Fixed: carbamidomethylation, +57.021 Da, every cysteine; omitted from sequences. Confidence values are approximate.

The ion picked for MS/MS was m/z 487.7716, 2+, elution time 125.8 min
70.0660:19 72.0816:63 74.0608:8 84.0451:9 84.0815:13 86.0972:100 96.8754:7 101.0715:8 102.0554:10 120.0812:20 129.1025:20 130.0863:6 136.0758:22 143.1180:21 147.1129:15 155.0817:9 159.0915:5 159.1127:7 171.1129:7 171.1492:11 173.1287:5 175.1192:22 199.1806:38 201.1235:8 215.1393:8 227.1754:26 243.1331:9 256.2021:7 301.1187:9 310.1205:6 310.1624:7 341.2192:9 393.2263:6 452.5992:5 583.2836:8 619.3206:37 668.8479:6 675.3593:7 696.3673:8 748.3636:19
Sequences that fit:
1. LLEPEAFR 0.95
Modifications: none | Chemical formula: C45H71N11O13 | Monoisotopic mass: 973.5233 Da | Precursor mass error: +5.5 ppm | Share of listed intensity explained: 53% | Bond coverage: 4 of 7 | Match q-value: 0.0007 | Observed mass: 973.529 Da | Order not shown by the fragments: P4-E5, A6-F7
Peak annotations:
70.0660 19 imm P
72.0816 63 ?
74.0608 8 ?
84.0451 9 imm E-H2O
84.0815 13 ?
86.0972 100 imm L/I
96.8754 7 ?
101.0715 8 ?
102.0554 10 imm E
120.0812 20 imm F
129.1025 20 ?
130.0863 6 ?
136.0758 22 ?
143.1180 21 ?
147.1129 15 ?
155.0817 9 ?
159.0915 5 ?
159.1127 7 ?
171.1129 7 ?
171.1492 11 ?
173.1287 5 ?
175.1192 22 y1
199.1806 38 a2
201.1235 8 ?
215.1393 8 internal-LE-CO
227.1754 26 b2
243.1331 9 internal-LE
256.2021 7 ?
301.1187 9 ?
310.1205 6 ?
310.1624 7 y5++
341.2192 9 ?
393.2263 6 y3
452.5992 5 ?
583.2836 8 ?
619.3206 37 y5
668.8479 6 ?
675.3593 7 ?
696.3673 8 ?
748.3636 19 y6

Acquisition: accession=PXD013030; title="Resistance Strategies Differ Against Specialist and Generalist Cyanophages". enzyme=trypsin. How were the spectra acquired? On Q Exactive, using HCD.